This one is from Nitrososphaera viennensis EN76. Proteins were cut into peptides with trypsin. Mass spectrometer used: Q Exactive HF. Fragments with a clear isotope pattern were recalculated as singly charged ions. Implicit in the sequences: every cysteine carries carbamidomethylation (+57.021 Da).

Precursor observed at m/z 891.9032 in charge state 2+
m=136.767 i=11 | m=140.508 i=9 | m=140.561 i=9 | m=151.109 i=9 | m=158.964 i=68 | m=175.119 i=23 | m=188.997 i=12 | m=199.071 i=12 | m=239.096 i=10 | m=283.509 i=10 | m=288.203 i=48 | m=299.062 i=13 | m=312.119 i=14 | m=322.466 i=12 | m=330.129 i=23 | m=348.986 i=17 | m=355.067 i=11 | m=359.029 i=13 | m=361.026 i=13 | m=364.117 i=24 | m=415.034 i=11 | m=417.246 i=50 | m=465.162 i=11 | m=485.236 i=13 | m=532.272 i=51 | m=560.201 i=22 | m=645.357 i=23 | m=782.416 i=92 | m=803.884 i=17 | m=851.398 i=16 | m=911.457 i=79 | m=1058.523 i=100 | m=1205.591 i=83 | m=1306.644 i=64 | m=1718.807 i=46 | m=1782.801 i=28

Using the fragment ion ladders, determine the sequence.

With m/z 891.9032 and charge 2+, the precursor has a neutral mass of 1781.792 Da.

y ions in order from the C-terminus, measured from water plus a proton (19.018):
y1 175.119: +156.101 = R
y2 288.203: +113.084 = L/I
y3 417.246: +129.043 = E
y4 532.272: +115.026 = D
y5 645.357: +113.085 = L/I
y6 782.416: +137.059 = H
y7 911.457: +129.041 = E
y8 1058.523: +147.066 = F
y9 1205.591: +147.068 = F
y10 1306.644: +101.053 = T
Remaining mass between the last y ion and MH+: 476.16 = a gap, left open

Together the steps give {476.16}TFFEHLDELR, with each open stretch written as its mass. Mass does not tell L from I, so L stands for either.

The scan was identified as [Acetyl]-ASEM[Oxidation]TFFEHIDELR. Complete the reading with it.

476.16 Da is [Acetyl]-ASEM[Oxidation], whose residues add up to 476.158.
Whole peptide: calculated 1781.793 Da, measured 1781.792.

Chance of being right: 99%
Peak annotations:
  175.119 y1
  288.203 y2
  312.119 b3-H2O
  330.129 b3
  364.117 int(SEM[Oxidation])
  417.246 y3
  465.162 int(SEM[Oxidation]T)
  532.272 y4
  560.201 b5-H2O
  645.357 y5
  782.416 y6
  911.457 y7
  1058.523 y8
  1205.591 y9
  1306.644 y10
  1782.801 prec